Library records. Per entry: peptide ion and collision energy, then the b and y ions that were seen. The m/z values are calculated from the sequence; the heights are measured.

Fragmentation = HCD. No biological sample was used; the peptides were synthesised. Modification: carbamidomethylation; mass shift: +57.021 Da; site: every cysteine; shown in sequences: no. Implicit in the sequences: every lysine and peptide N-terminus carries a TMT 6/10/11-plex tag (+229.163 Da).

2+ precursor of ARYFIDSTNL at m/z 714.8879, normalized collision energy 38
132.102 3 y1
246.145 7 y2
301.207 4 b1
440.766 5 b5^2
457.308 3 b2
498.279 100 b6^2
541.795 14 b7^2
592.319 14 b8^2
620.372 1 b3
649.341 24 b9^2
767.440 4 b4
880.524 3 b5
995.551 17 b6
1082.583 4 b7
1183.631 2 b8
1297.674 2 b9

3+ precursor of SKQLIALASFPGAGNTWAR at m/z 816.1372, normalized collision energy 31
175.119 4 y1
337.734 1 b2^2
401.763 5 b3^2
432.235 1 y3
458.305 20 b4^2
465.233 31 y9^2
514.847 36 b5^2
533.283 1 y4
538.767 6 y10^2
550.366 60 b6^2
606.908 58 b7^2
642.426 64 b8^2
685.942 56 b9^2
704.347 5 y6
759.476 15 b10^2
775.385 4 y7
802.519 1 b3
832.406 11 y8
836.514 2 b12^2
872.032 2 b13^2
915.603 2 b4
929.459 100 y9
1008.088 1 b16^2
1028.687 4 b5
1076.527 14 y10
1099.724 4 b6
1136.646 2 b18^2
1163.559 30 y11
1212.808 3 b7
1234.596 22 y12
1283.845 4 b8
1347.680 10 y13
1370.877 5 b9
1418.718 11 y14
1517.946 3 b10
1531.802 3 y15

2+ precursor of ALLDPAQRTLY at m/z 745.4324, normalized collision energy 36
301.207 13 b1
414.291 11 b2
527.375 7 b3
547.830 2 b8^2
552.314 1 y4
598.353 1 b9^2
642.402 71 b4
654.896 1 b10^2
810.492 6 b6
848.462 100 y7
938.551 2 b7
963.489 3 y8
1076.573 3 y9
1189.658 3 y10